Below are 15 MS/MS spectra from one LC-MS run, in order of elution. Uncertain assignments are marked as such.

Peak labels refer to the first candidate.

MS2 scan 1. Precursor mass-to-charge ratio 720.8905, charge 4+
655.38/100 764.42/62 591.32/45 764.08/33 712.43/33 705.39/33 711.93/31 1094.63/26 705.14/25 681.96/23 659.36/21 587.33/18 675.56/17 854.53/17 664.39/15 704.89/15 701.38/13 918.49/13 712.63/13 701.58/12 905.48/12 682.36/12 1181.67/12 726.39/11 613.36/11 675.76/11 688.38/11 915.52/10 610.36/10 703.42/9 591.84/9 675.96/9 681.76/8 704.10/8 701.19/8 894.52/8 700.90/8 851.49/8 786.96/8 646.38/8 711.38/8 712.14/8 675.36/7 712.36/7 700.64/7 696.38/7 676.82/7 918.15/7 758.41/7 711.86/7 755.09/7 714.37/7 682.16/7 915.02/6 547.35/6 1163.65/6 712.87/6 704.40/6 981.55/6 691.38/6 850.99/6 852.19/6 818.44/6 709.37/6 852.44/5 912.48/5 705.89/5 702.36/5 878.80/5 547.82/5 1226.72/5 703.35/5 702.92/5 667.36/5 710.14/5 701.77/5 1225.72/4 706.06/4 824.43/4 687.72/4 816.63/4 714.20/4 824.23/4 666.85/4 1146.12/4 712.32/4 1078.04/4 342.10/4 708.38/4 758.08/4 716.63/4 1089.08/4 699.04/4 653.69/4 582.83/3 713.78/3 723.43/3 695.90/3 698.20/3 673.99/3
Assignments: 764.42 [b21+++ isotope] | 591.32 [y5] | 764.08 [b21+++] | 705.39 [prec-CH4SO++++ 2nd isotope] | 705.14 [prec-CH4SO++++ isotope] | 659.36 [b18+++] | 704.89 [prec-CH4SO++++] | 918.49 [y25+++ isotope] | 905.48 [y8] | 726.39 [b20+++] | 688.38 [b19+++] | 915.52 [b17++ isotope] | 610.36 [b17+++] | 851.49 [b16++ isotope] | 786.96 [b15++] | 918.15 [y25+++] | 915.02 [b17++] | 704.40 [y6] | 850.99 [b16++] | 818.44 [y7] | 716.63 [prec-NH3++++] | 1089.08 [b20++]
Best candidate: KAKGKITPEINAHLAQQM[Oxidation]SNLPVM[Oxidation]TK (0.90)
Monoisotopic mass: 2879.5361 Da | Protein's organism: Chlamydomonas reinhardtii | Order not shown by the fragments: A2-A15, P22-K26

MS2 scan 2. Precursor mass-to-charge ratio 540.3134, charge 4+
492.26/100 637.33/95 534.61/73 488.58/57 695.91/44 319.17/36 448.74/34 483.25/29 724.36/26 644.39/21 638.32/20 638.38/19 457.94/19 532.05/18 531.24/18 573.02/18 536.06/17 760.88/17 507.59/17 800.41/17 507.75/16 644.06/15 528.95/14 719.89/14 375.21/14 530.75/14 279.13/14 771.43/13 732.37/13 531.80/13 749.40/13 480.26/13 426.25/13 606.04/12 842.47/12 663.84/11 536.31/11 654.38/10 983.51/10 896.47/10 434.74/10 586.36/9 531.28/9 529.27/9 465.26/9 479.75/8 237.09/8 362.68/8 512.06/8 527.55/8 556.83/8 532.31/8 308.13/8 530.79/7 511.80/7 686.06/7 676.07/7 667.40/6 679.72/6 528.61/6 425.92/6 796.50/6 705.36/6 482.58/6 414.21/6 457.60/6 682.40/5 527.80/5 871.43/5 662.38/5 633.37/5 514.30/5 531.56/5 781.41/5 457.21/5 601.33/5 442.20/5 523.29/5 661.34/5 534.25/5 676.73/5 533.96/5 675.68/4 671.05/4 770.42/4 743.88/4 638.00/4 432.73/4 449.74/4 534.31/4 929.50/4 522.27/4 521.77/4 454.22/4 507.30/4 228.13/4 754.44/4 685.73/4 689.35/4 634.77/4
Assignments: 644.39 [y18+++ isotope] | 638.38 [y12++] | 573.02 [y16+++] | 536.06 [prec-NH3++++] | 644.06 [y18+++] | 426.25 [y8++] | 606.04 [y17+++] | 536.31 [prec-NH3++++ isotope] | 654.38 [b12++] | 586.36 [y5] | 512.06 [y19++++ isotope] | 511.80 [y19++++] | 425.92 [y12+++] | 414.21 [a4] | 442.20 [b4] | 770.42 [b7] | 754.44 [y7]
Best candidate: NNNVLSKIPKAQPPAPKKVD (0.90)
Monoisotopic mass: 2157.2270 Da | Protein's organism: Chlamydomonas reinhardtii | Order not shown by the fragments: L5-K7, P9-Q12, P14-A15, P16-D20

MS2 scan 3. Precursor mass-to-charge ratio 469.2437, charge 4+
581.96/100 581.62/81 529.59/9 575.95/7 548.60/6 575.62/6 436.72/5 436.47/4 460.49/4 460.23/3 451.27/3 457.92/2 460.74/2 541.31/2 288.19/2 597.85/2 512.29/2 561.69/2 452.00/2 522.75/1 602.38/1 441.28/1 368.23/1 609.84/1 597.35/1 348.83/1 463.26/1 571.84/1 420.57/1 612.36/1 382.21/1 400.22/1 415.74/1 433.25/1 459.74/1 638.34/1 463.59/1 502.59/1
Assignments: 581.96 [b16+++ isotope] | 581.62 [b16+++] | 529.59 [b14+++] | 548.60 [b15+++] | 288.19 [y3] | 522.75 [b9++] | 348.83 [b9+++] | 415.74 [y8++]
Best candidate: RM[Oxidation]ARDVDPSGDRTIGVL (0.85) / none of these (0.15)
Monoisotopic mass: 1872.9476 Da | Protein's organism: Chlamydomonas reinhardtii | Order not shown by the fragments: R1-S9, G10-I14

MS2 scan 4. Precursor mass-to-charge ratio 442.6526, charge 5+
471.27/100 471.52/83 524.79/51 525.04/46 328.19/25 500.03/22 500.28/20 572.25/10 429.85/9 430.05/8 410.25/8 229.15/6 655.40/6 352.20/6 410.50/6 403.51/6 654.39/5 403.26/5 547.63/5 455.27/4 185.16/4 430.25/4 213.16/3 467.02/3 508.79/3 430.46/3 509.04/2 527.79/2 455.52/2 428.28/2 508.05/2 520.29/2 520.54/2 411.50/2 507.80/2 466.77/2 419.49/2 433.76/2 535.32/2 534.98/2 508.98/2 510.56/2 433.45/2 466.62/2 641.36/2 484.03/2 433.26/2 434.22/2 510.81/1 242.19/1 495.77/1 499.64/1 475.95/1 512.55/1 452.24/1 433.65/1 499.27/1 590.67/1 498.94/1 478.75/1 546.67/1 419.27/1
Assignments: 328.19 [b3] | 572.25 [y4] | 429.85 [prec-CH4SO^5] | 430.05 [prec-CH4SO^5 isotope] | 547.63 [y14+++] | 185.16 [a2] | 430.25 [prec-CH4SO^5 2nd isotope] | 213.16 [b2] | 430.46 [prec-CH4SO^5 3rd isotope] | 452.24 [y11+++] | 546.67 [b15+++]
Best candidate: IVDLKASKKQIKDAVSRM[Oxidation]Y (0.90)
Monoisotopic mass: 2208.2300 Da | Protein's organism: Chlamydomonas reinhardtii | Order not shown by the fragments: I1-V2, L4-K5, A6-K8, K9-V15, S16-Y19

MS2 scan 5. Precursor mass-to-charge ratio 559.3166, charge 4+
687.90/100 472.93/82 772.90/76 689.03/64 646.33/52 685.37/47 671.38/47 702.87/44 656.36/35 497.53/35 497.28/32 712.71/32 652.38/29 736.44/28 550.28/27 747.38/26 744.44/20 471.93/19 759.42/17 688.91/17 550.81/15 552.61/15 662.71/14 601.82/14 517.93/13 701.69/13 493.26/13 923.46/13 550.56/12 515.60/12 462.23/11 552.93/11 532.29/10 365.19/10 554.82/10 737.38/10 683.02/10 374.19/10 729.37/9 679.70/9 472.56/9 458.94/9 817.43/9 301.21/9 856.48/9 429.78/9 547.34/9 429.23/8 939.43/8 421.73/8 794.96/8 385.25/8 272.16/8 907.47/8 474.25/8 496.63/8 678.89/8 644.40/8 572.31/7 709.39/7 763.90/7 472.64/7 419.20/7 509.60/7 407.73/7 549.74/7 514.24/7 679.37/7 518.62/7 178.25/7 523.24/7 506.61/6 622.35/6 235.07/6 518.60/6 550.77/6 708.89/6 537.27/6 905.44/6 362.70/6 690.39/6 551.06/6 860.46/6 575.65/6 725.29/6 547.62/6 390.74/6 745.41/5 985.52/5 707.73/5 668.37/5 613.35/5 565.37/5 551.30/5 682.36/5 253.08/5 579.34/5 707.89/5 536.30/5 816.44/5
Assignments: 687.90 [y13++] | 646.33 [b5] | 652.38 [y12++] | 747.38 [b6] | 744.44 [y14++] | 532.29 [b4] | 365.19 [b6-H2O++] | 554.82 [prec-H2O++++] | 374.19 [b6++] | 729.37 [b6-H2O] | 458.94 [y13+++] | 817.43 [b14++] | 301.21 [y6++] | 429.78 [y8++] | 421.73 [b7-H2O++] | 794.96 [y15++] | 385.25 [y4-NH3] | 272.16 [internal-LAS] | 496.63 [y14+++] | 678.89 [y13-H2O++] | 419.20 [b3] | 860.46 [b7]
Best candidate: RFDLNTLASTKEKEAKKAAL (0.90)
Monoisotopic mass: 2233.2430 Da | Protein's organism: Chlamydomonas reinhardtii | Order not shown by the fragments: R1-D3, S9-E12, K13-E14, A15-L20

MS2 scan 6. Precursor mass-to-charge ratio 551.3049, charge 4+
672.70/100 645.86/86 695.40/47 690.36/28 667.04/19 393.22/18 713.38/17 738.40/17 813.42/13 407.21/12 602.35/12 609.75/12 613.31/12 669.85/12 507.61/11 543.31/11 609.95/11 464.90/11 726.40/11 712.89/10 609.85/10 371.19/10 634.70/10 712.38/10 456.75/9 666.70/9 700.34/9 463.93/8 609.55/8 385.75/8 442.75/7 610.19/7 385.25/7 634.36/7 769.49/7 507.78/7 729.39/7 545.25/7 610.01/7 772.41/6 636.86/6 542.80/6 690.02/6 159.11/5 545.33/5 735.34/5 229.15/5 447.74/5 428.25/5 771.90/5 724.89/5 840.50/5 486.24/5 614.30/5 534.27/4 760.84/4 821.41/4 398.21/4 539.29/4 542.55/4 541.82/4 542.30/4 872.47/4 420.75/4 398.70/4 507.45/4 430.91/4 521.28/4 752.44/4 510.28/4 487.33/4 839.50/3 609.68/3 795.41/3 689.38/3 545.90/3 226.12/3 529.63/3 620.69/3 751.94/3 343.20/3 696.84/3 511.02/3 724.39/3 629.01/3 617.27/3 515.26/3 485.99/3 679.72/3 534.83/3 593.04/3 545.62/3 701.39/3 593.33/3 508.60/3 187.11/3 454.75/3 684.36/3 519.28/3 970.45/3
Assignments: 672.70 [y17+++] | 645.86 [y11++] | 695.40 [y12++] | 667.04 [b18+++ isotope] | 813.42 [b7] | 407.21 [b7++] | 602.35 [y10++] | 634.70 [y16+++ isotope] | 456.75 [b8++] | 666.70 [b18+++] | 700.34 [b6] | 463.93 [y12+++] | 385.75 [y6-H2O++] | 634.36 [y16+++] | 772.41 [b14++ isotope] | 636.86 [y11-H2O++] | 159.11 [a2] | 447.74 [b8-H2O++] | 428.25 [internal-QIVS] | 771.90 [b14++] | 398.21 [b7-H2O++] | 398.70 [b7-NH3++] | 430.91 [y11+++] | 752.44 [y13++ isotope] | 795.41 [b7-H2O] | 751.94 [y13++] | 629.01 [b17+++] | 187.11 [b2]
Best candidate: SVDNRQIVSGSRDKTIKLW (0.99)
Monoisotopic mass: 2201.1917 Da | Order not shown by the fragments: S1-V2, N4-Q6, G10-K14, T15-K17

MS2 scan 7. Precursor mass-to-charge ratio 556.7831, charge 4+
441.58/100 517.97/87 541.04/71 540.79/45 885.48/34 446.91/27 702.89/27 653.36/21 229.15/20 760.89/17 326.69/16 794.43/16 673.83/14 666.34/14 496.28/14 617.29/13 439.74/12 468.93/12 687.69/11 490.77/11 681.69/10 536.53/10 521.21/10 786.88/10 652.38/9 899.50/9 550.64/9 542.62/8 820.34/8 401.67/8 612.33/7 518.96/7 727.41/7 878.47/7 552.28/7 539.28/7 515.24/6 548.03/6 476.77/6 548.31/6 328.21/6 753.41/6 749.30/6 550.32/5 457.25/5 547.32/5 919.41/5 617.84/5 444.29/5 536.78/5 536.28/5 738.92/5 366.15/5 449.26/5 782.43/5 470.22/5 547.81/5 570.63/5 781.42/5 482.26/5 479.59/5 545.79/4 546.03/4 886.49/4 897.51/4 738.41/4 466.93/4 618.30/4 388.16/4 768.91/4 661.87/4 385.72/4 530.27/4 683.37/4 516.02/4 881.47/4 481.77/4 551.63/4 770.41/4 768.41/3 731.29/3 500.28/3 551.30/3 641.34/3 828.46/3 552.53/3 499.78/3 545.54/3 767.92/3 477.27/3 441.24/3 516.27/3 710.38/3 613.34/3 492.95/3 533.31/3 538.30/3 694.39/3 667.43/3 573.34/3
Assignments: 541.04 [prec-CH4SO++++ isotope] | 540.79 [prec-CH4SO++++] | 702.89 [y12++] | 653.36 [y11++] | 326.69 [y5++] | 673.83 [b12++] | 496.28 [y8++] | 617.29 [b11++] | 439.74 [y7++] | 468.93 [y12+++] | 681.69 [b18+++] | 786.88 [b14++] | 652.38 [y5] | 820.34 [b7] | 401.67 [b7-H2O++] | 878.47 [y7] | 552.28 [prec-H2O++++] | 515.24 [b4] | 749.30 [b6] | 919.41 [b8] | 617.84 [y10++] | 738.92 [y13++ isotope] | 366.15 [b6-H2O++] | 570.63 [y15+++] | 781.42 [y6] | 738.41 [y13++] | 731.29 [b6-H2O] | 552.53 [prec-NH3++++] | 694.39 [y12-NH3++]
Best candidate: RWGDM[Oxidation]SAVAKDIPESVRKY (0.99)
Monoisotopic mass: 2223.1106 Da | Protein's organism: Chlamydomonas reinhardtii | Order not shown by the fragments: R1-D4, M5-S6, K10-D11, S15-K18

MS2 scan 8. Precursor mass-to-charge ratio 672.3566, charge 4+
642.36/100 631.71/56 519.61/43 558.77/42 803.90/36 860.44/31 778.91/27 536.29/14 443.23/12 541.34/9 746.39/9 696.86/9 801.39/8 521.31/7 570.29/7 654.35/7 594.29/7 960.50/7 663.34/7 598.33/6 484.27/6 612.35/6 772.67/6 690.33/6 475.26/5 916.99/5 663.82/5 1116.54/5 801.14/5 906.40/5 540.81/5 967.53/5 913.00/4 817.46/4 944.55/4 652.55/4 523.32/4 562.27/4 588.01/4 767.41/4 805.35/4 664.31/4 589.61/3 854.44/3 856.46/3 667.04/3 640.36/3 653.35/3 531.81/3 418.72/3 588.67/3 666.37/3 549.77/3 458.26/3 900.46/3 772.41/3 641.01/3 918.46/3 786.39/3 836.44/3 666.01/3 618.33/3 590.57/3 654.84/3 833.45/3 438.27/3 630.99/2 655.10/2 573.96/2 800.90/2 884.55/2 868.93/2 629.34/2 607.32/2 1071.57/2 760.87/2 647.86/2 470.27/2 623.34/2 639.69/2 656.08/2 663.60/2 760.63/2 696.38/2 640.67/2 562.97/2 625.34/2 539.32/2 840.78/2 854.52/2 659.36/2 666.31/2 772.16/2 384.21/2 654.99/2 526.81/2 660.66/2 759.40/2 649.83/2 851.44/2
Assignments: 803.90 [y14++] | 860.44 [y15++] | 746.39 [y13++] | 696.86 [y12++] | 594.29 [y10-NH3++] | 960.50 [y17++] | 598.33 [b12++] | 484.27 [b10++] | 475.26 [b10-H2O++] | 916.99 [y16++] | 540.81 [b11++] | 967.53 [b10] | 767.41 [b8] | 854.44 [b9] | 653.35 [y11++] | 531.81 [b11-H2O++] | 418.72 [b9-H2O++] | 900.46 [b18++] | 641.01 [y17+++ isotope] | 836.44 [b9-H2O] | 573.96 [y15+++] | 607.32 [b6-H2O] | 647.86 [b13++] | 696.38 [b7] | 640.67 [y17+++] | 625.34 [b6] | 384.21 [b8++] | 759.40 [y6] | 851.44 [y15-H2O++]
Best candidate: APNRVSAASLLDVSTTTDKKGKTYY (0.90)
Monoisotopic mass: 2685.3974 Da | Protein's organism: Chlamydomonas reinhardtii | Order not shown by the fragments: A1-S6, T15-D18, K20-Y25

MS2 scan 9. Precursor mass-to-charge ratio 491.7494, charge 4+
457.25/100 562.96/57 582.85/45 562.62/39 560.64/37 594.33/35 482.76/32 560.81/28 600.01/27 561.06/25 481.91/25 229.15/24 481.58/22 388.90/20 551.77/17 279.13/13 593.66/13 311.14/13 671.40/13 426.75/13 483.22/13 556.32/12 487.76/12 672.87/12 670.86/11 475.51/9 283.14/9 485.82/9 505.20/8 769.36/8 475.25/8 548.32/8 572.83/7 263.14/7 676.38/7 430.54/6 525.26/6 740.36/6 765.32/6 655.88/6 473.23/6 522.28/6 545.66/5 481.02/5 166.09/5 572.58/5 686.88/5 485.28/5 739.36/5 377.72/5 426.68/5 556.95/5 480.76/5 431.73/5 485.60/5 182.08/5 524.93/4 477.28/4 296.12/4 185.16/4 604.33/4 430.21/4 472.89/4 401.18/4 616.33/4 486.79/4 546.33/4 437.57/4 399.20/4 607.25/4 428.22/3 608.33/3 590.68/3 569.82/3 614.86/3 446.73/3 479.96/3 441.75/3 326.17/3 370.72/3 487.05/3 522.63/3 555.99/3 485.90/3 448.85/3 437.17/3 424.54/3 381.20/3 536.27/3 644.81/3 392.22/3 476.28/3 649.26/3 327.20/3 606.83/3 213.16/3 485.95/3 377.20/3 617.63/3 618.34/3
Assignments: 562.96 [b13+++ isotope] | 562.62 [b13+++] | 551.77 [b9++] | 279.13 [y2] | 548.32 [y4] | 676.38 [y5] | 430.54 [b10+++ isotope] | 525.26 [b12+++ isotope] | 473.23 [b11+++ isotope] | 431.73 [y6++] | 182.08 [y1] | 524.93 [b12+++] | 430.21 [b10+++] | 472.89 [b11+++] | 401.18 [b3] | 644.81 [b10++] | 392.22 [y3]
Best candidate: ERDFRTAPEWQRLPY (0.90)
Monoisotopic mass: 1962.9700 Da | Protein's organism: Chlamydomonas reinhardtii | Order not shown by the fragments: E1-D3, F4-E9

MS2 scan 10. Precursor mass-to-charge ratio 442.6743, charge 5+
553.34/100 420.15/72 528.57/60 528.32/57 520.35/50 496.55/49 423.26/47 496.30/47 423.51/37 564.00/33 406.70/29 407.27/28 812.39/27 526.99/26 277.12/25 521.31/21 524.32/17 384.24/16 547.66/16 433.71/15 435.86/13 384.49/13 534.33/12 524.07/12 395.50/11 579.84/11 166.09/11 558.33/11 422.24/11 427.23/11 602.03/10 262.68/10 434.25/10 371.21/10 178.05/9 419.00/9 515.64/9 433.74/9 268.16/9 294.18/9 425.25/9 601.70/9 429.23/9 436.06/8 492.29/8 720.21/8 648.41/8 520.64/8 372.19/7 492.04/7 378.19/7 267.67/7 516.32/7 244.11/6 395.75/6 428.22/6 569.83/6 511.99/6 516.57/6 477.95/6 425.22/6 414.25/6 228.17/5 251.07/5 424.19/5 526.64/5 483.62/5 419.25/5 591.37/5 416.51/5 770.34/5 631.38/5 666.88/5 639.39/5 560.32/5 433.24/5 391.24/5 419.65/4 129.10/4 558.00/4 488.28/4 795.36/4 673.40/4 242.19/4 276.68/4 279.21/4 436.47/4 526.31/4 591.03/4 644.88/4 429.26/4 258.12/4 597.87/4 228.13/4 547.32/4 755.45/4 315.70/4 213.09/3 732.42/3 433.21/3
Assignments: 553.34 [y15+++] | 520.35 [y4] | 564.00 [b16+++] | 407.27 [y3] | 521.31 [b15+++] | 534.33 [y14+++] | 166.09 [y1] | 422.24 [b4-NH3] | 602.03 [b17+++ isotope] | 268.16 [b5-NH3++] | 294.18 [y2] | 601.70 [b17+++] | 648.41 [y5] | 267.67 [b5-H2O++] | 395.75 [b8-H2O++] | 228.17 [b2] | 483.62 [b14+++] | 591.37 [b6-H2O] | 631.38 [y5-NH3] | 639.39 [b18+++] | 276.68 [b5++] | 591.03 [y16+++] | 644.88 [y11++] | 547.32 [b11++]
Best candidate: VKPNLGAKLGDKVQIQIIKF (0.99)
Monoisotopic mass: 2208.3358 Da | Order not shown by the fragments: V1-K2, P3-N4, A7-L9, G10-D11, K12-Q14

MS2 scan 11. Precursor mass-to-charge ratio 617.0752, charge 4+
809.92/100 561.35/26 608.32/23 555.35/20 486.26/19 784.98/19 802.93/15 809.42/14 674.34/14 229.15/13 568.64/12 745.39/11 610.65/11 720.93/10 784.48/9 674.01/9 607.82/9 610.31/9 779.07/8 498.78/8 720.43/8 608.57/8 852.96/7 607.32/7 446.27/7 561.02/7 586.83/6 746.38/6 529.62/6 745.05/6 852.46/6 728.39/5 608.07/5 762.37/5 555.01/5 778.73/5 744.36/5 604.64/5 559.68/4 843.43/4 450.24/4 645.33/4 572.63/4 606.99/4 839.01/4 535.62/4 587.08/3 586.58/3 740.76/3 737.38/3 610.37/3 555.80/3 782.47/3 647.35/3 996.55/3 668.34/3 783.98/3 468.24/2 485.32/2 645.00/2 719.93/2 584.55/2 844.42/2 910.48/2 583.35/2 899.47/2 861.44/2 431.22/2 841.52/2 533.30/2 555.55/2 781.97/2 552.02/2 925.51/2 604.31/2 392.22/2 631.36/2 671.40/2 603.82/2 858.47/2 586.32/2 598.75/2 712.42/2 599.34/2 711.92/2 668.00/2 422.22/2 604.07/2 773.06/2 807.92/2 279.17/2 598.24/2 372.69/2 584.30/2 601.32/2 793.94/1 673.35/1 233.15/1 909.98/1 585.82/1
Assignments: 802.93 [b15++] | 674.34 [b19+++ isotope] | 568.64 [b16+++] | 745.39 [b21+++ isotope] | 674.01 [b19+++] | 610.31 [y12++] | 779.07 [b22+++ isotope] | 852.96 [b16++ isotope] | 607.32 [b17+++ isotope] | 446.27 [y4] | 746.38 [b14++] | 745.05 [b21+++] | 852.46 [b16++] | 762.37 [y7] | 778.73 [b22+++] | 744.36 [y7-H2O] | 843.43 [y8-H2O] | 645.33 [b18+++ isotope] | 606.99 [b17+++] | 535.62 [b15+++] | 737.38 [b14-H2O++] | 647.35 [y6] | 645.00 [b18+++] | 844.42 [y8-NH3] | 910.48 [b17++ isotope] | 861.44 [y8] | 431.22 [y8++] | 533.30 [y5] | 422.22 [y8-H2O++] | 372.69 [y7-H2O++] | 233.15 [y2] | 909.98 [b17++]
Best candidate: SDKGM[Oxidation]RLPVFVSGTIVDNSGRTL (0.90)
Monoisotopic mass: 2464.2744 Da | Protein's organism: Chlamydomonas reinhardtii | Order not shown by the fragments: S1-V11, S12-T14, G20-R21

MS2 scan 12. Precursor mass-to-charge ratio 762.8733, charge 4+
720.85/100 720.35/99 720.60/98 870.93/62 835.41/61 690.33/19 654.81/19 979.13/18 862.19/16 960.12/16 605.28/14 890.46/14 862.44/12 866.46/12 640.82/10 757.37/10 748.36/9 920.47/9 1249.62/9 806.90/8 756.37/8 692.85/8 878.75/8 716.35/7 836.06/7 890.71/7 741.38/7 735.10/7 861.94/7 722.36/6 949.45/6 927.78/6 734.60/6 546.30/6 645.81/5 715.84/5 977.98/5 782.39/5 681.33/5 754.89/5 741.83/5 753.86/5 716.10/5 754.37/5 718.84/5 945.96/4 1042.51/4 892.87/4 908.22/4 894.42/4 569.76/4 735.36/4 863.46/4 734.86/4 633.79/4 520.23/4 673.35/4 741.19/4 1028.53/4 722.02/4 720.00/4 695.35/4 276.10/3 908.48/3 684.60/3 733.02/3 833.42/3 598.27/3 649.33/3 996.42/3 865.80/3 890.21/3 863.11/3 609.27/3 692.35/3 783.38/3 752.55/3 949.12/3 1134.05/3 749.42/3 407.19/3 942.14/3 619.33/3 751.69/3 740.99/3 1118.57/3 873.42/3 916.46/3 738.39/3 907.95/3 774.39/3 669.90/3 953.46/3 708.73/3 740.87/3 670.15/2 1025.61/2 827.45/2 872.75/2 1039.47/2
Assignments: 720.85 [y26++++ 2nd isotope] | 720.35 [y26++++] | 720.60 [y26++++ isotope] | 870.93 [y16++] | 835.41 [y15++] | 690.33 [b13++] | 654.81 [b12++] | 979.13 [y27+++] | 960.12 [y26+++] | 605.28 [b11++] | 640.82 [y11-NH3++] | 757.37 [y13++] | 748.36 [y13-H2O++] | 920.47 [y17++] | 806.90 [y14++] | 756.37 [y21+++] | 692.85 [y12++] | 878.75 [y24+++] | 735.10 [y27++++ 2nd isotope] | 927.78 [y25+++] | 734.60 [y27++++] | 645.81 [b12-H2O++] | 977.98 [y18++] | 782.39 [b7] | 681.33 [b13-H2O++] | 718.84 [b14++] | 734.86 [y27++++ isotope] | 649.33 [y11++] | 1134.05 [y21++] | 738.39 [y6]
Best candidate: LGPFETHPSQDVAGVESPIFSDRKGNTY (0.99)
Monoisotopic mass: 3047.4625 Da | Protein's organism: Chlamydomonas reinhardtii | Order not shown by the fragments: E5-H7, P8-Q10, P18-D22, R23-Y28

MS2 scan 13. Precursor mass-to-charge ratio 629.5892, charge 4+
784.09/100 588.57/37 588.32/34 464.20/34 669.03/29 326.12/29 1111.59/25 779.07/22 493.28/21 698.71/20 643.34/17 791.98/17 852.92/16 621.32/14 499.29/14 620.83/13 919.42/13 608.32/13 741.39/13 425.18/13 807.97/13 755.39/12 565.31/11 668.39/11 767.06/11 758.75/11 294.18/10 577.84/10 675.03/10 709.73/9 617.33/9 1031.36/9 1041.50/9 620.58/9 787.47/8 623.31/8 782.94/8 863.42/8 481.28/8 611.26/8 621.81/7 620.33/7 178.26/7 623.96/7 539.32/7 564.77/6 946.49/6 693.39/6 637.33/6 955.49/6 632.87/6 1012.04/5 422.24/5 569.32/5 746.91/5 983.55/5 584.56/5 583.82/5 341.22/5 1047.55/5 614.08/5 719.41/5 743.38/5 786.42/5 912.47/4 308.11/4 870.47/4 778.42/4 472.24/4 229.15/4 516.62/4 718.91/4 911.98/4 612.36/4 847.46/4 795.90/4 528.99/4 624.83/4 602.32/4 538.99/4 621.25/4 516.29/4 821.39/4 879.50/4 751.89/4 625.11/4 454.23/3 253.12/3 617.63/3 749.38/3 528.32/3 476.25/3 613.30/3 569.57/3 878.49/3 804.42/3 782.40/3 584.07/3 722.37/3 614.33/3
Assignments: 784.09 [b23+++] | 1111.59 [b22++] | 493.28 [y4] | 698.71 [b21+++] | 608.32 [b18+++] | 741.39 [b22+++] | 565.31 [b17+++] | 668.39 [b14++] | 294.18 [y2] | 675.03 [b20+++] | 782.94 [b16++] | 946.49 [b19-H2O++] | 693.39 [y6] | 637.33 [b19+++] | 955.49 [b19++] | 632.87 [b13++] | 1012.04 [b20++] | 422.24 [y3] | 1047.55 [b21++] | 719.41 [b15++ isotope] | 718.91 [b15++] | 911.98 [b18++] | 847.46 [b17++] | 804.42 [y7-H2O]
Best candidate: KAAAPDALIAKVDATQEESLAQKF (0.90)
Monoisotopic mass: 2514.3330 Da | Protein's organism: Chlamydomonas reinhardtii | Order not shown by the fragments: K1-D13

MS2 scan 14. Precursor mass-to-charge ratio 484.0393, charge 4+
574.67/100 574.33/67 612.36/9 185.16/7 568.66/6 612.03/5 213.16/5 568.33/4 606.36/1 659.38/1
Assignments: 574.33 [y10++] | 612.36 [y17+++ isotope] | 185.16 [a2] | 612.03 [y17+++] | 213.16 [b2]
Best candidate: VIGTSTKVSLPKLDLSKF (0.60) / none of these (0.40)

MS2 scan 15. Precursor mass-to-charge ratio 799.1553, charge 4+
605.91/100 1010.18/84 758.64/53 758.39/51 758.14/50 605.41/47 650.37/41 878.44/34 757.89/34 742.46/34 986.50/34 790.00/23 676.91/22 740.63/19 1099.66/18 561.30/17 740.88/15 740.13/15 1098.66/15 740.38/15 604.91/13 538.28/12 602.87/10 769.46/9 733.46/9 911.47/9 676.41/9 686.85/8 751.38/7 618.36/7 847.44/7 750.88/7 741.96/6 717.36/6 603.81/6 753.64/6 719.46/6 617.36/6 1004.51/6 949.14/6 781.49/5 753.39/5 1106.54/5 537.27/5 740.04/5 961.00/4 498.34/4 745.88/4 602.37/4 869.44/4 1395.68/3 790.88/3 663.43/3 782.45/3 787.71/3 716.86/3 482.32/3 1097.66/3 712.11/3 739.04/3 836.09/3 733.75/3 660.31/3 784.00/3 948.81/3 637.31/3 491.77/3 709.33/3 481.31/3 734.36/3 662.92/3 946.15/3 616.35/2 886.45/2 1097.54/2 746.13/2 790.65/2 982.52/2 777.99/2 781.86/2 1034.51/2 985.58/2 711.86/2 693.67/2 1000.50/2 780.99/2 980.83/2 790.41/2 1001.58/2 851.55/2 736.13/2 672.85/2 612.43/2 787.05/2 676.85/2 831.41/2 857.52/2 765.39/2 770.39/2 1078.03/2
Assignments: 1010.18 [b30+++] | 878.44 [b26+++] | 986.50 [b29+++] | 561.30 [y5] | 911.47 [y17++] | 686.85 [b14++] | 751.38 [b15++ isotope] | 847.44 [y16++] | 750.88 [b15++] | 949.14 [b28+++ isotope] | 1106.54 [y21++] | 961.00 [y18++] | 745.88 [y29++++] | 869.44 [b9] | 948.81 [b28+++] | 637.31 [b13++] | 491.77 [b10++] | 1097.54 [y21-H2O++] | 746.13 [y29++++ isotope] | 1034.51 [y19++] | 1078.03 [y20++]
Best candidate: RGVGAALDELGSM[Oxidation]VQGPQGSVKDHVQPNLAF (0.90)
Monoisotopic mass: 3192.5986 Da | Protein's organism: Chlamydomonas reinhardtii | Order not shown by the fragments: R1-G2, V3-E9, G16-Q26, P27-N28

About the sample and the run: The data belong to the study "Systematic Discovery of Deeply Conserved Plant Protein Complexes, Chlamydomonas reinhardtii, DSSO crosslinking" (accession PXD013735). The sample was prepared from Chlamydomonas reinhardtii. Native lysate fractionated on BioSep SEC-s-4000; fractions crosslinked with 0.5 mM DSSO for 1 h, ultrafiltered, reduced/alkylated, digested with trypsin or chymotrypsin, C18 desalted; Orbitrap Fusion Lumos, 135 min data-dependent MS2 (CID) and MS3 (HCD) crosslink method. Sample conditions: run type: fraction series; strain: UTEX 90; material: whole-cell native extract; treatment: DSSO crosslinking (0.5 mM, 1 hour); extract: size exclusion chromatography fraction of native extract; fraction: SEC fraction 6. Protease: chymotrypsin. For these measurements the instrument was Orbitrap Fusion Lumos and fragmentation was done by CID.